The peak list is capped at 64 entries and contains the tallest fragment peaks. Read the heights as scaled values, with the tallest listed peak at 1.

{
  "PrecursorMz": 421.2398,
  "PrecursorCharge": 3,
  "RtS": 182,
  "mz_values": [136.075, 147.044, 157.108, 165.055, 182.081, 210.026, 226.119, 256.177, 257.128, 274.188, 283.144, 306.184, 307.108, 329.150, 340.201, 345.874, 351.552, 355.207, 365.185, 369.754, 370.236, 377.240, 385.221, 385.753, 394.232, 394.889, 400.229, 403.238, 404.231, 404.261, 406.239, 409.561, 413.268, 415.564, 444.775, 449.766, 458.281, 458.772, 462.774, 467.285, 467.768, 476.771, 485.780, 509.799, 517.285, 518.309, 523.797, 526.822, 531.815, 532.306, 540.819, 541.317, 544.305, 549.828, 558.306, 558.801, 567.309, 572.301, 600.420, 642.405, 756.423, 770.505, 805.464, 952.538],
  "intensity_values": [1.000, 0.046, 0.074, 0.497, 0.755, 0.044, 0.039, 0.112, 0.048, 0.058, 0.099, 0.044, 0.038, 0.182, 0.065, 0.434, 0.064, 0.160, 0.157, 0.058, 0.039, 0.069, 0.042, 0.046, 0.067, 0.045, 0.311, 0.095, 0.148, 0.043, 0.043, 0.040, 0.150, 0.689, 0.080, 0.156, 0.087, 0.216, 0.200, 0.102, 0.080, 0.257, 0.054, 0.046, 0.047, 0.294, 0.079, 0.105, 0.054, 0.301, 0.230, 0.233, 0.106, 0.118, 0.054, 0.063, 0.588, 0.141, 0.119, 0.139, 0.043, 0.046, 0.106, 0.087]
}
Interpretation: KTRKQKYFY [near certain, 99%]
Mods: none | Calculated mass: 1260.6979 Da | Matched intensity: 48% | Bonds covered: 5 of 8 | Species: Homo sapiens | Observed mass: 1260.698 Da | Stretches of unproven order: T2-Q5
Fragment ions: 136.075 immonium Y, 182.081 y(1), 329.150 y(2), 377.240 b(6)-NH3++, 385.753 b(6)++, 415.564 p-NH3+++, 458.281 b(7)-H2O++, 458.772 b(7)-NH3++, 467.285 b(7)++, 531.815 b(8)-H2O++, 532.306 b(8)-NH3++, 540.819 b(8)++, 541.317 b(8)++ isotope, 558.306 y(8)-H2O++, 558.801 y(8)-NH3++, 567.309 y(8)++, 642.405 b(5), 770.505 b(6)

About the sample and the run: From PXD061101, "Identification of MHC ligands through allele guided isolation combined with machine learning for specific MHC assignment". organism=Homo sapiens. Sample details: strain: LP-1; material: cell line MHC class I immunopeptides; extract: 50% acetonitrile C18 elution. Protease: none. Instrument and fragmentation method: Q Exactive, HCD.